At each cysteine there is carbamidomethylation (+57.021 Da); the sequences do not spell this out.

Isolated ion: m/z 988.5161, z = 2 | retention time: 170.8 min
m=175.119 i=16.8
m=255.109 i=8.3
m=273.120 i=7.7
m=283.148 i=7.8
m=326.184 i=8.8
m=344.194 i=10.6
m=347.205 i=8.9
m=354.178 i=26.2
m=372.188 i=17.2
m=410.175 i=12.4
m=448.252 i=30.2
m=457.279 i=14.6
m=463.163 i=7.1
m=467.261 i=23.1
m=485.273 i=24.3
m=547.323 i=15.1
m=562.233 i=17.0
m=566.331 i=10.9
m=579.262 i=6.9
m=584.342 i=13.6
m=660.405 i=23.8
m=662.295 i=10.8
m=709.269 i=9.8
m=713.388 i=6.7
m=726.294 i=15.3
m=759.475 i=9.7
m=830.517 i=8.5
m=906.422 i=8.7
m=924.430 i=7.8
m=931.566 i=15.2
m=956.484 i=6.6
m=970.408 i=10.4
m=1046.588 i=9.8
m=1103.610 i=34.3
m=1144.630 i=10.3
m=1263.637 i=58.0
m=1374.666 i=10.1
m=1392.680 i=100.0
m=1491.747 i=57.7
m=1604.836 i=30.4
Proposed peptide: AGGSVLVECGDTAVLVTATR (0.99)
Chemical formula: C82H142N24O30S | Calculated monoisotopic mass: 1975.0044 Da | Intensity explained: 81% | Bond coverage: 15 of 19 | Observed mass: 1975.018 Da | Cleavage: one end was not made by the enzyme | Order not fixed by the main ion series: A1-S4, A18-T19
Peak labels:
175.119  y1
255.109  b4-H2O
273.120  b4
344.194  a5
347.205  y3
354.178  b5-H2O
372.188  b5
448.252  y4
457.279  a6
467.261  b6-H2O
485.273  b6
547.323  y5
566.331  b7-H2O
584.342  b7
660.405  y6
713.388  b8
759.475  y7
830.517  y8
931.566  y9
1046.588  y10
1103.610  y11
1263.637  y12
1374.666  y13-H2O
1392.680  y13
1491.747  y14
1604.836  y15

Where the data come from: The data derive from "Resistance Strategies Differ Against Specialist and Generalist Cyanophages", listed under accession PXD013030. The sample: organism: Synechococcus; treatment: cyanophage infection. Digestion protease: trypsin. MS2 spectra: HCD, acquired on Q Exactive.